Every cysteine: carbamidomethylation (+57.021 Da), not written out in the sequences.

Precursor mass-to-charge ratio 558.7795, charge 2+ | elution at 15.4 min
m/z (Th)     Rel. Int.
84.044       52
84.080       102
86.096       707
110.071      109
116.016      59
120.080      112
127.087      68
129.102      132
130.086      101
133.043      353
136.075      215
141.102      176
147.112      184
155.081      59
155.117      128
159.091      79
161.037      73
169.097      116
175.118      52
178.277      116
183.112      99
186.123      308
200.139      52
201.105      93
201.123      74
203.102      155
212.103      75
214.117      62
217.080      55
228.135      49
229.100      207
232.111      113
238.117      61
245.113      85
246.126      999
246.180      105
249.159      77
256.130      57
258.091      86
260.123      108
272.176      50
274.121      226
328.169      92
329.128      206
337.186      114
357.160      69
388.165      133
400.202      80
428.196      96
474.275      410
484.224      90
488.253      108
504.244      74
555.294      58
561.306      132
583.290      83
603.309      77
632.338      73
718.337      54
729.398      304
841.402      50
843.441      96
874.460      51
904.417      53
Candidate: CLNPASPMVK (0.99)
Calculated mass: 1115.5467 Da
Explained intensity: 60%
Bond coverage: 7 of 9
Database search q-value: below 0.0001
Protein's organism: Homo sapiens
Termini: one end was not made by the enzyme
Order taken from the database: C1-L2, P7-M8
Fragment matches:
84.080 imm(K-NH3)
86.096 imm(L/I)
129.102 y1-H2O
130.086 y1-NH3
133.043 a1
141.102 PA-CO internal
147.112 y1
169.097 PA internal
200.139 LN-CO internal
201.105 PM-CO internal
212.103 NP internal
228.135 LN internal
229.100 PM internal
238.117 PAS-H2O internal
246.126 a2
246.180 y2
256.130 PAS internal
274.121 b2
328.169 PMV internal
388.165 b3
474.275 y4
484.224 PASPM internal
561.306 y5
583.290 PASPMV internal
632.338 y6
729.398 y7
843.441 y8

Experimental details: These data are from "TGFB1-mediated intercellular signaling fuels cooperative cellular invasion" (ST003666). The origin of the sample is Homo sapiens. Sample conditions: material: conditioned medium; strain: leader subpopulation. Proteolysis: trypsin. Run on Thermo Orbitrap Fusion Lumos Tribrid, fragmented with HCD.